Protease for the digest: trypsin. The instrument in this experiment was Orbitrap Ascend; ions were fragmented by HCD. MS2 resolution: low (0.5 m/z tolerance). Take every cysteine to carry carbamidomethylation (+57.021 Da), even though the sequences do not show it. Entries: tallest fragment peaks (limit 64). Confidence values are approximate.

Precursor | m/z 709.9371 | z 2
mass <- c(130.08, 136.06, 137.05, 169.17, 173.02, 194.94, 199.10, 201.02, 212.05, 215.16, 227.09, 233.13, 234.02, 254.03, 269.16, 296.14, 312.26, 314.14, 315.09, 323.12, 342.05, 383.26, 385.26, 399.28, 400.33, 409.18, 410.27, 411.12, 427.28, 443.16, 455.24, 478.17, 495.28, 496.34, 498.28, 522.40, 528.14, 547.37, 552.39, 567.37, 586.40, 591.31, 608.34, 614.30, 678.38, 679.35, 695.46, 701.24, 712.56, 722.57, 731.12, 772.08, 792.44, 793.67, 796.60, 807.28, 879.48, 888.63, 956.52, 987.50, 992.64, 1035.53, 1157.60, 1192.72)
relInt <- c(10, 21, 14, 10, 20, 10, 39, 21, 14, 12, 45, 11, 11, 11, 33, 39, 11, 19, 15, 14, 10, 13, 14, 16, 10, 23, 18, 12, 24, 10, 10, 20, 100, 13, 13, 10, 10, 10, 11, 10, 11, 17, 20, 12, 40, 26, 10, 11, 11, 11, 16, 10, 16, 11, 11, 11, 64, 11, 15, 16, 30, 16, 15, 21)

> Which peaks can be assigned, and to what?
y2 = 269.16, y4 = 495.28, y5 = 608.34, y6 = 679.35, y7 = 792.44, y8 = 879.48, y9 = 992.64, y11 = 1192.72, b2 = 227.09, b3 = 314.14, b4 = 427.28, y5-NH3 = 591.31, b3-H2O = 296.14, b4-H2O = 409.18, b5-H2O = 522.40, a2 = 199.10, a4 = 399.28, y4+i = 496.34

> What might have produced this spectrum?
LLSLISIALPENK(+8.01) [confident, 99%]

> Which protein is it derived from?
E3 ubiquitin-protein ligase HUWE1 (HUWE1, Q7Z6Z7), residues 3456 to 3468.

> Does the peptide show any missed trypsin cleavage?
No missed sites.

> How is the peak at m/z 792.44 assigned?
The m/z 792.44 peak is y7, meaning the last 7 residues (IALPENK), charge 1+.

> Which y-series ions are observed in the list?
y2, y4, y5, y6, y7, y8, y9 and y11.